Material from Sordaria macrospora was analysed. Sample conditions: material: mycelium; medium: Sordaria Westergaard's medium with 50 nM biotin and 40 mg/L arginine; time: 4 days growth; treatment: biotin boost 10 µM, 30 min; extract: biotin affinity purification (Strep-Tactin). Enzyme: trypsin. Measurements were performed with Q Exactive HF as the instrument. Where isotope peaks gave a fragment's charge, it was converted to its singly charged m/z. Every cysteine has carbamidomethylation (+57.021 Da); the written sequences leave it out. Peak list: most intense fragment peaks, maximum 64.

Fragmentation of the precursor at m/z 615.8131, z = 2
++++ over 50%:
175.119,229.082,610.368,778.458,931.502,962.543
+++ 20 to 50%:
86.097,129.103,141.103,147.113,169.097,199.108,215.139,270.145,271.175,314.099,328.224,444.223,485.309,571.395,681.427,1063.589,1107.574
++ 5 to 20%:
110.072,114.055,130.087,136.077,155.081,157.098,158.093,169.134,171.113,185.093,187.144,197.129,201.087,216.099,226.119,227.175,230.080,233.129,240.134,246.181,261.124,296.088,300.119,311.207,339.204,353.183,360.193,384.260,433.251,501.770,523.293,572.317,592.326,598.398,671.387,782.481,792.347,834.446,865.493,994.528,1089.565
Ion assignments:
931.502	y8+
175.119	y1+
229.082	b2+
444.223	y4+
671.387	y6+
572.317	y5+
240.134	internal-AAP
834.446	y7+
300.119	b3+
201.087	a2+
136.077	imm(Y)
158.093	y1-NH3+
360.193	internal-PYV
501.770	y9++
Best hit: [+27.9949]-EAAPYVKPGDR
Confidence: moderate, 75%
Other contenders: something unlisted - very low, 25%
Precursor neutral mass: 1229.612 Da